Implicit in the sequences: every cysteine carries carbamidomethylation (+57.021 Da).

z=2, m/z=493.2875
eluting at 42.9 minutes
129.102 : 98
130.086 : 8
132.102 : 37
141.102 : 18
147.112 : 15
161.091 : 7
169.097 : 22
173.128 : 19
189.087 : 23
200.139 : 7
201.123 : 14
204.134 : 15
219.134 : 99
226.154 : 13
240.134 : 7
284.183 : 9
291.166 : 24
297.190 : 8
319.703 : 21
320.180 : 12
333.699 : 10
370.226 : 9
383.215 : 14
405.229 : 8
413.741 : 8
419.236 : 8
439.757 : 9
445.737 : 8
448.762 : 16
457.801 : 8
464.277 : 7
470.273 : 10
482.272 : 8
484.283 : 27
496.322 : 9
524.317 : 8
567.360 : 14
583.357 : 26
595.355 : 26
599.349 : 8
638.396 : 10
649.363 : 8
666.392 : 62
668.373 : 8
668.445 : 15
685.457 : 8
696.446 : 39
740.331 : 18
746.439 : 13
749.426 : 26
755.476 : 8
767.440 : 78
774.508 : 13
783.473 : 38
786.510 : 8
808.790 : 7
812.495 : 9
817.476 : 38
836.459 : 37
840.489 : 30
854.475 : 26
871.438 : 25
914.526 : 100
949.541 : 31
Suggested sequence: APAKNIATSL (0.99)
Mass error: +0.1 ppm
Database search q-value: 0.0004
From protein: Amyloid beta precursor protein binding family B member 1 (APBB1, O00213)
Residues: 486-495
Protein's organism: Homo sapiens
Measured neutral mass: 984.560 Da
Matched peaks: y1 (132.102), y2 (219.134), y3 (320.180), y7 (746.439), y8 (817.476), y9 (914.526), b2 (169.097), b3 (240.134), b5 (482.272), b6 (595.355), b7 (666.392), b7++ (333.699), b8 (767.440), b9 (854.475), y2-H2O (201.123), y9-H2O++ (448.762), b7-NH3 (649.363), b8-H2O (749.426), b9-H2O (836.459), a2 (141.102), a6 (567.360), a7 (638.396), precursor-H2O++ (484.283), internal TS-CO (161.091), internal TS (189.087), internal AK (200.139), internal PAK (297.190), internal PAKNI (524.317)

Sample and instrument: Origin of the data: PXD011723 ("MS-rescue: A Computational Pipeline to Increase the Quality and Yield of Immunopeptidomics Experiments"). Taxonomy: Homo sapiens. No protease was added before measurement. The mass spectrometer used for acquisition was Orbitrap Fusion Lumos.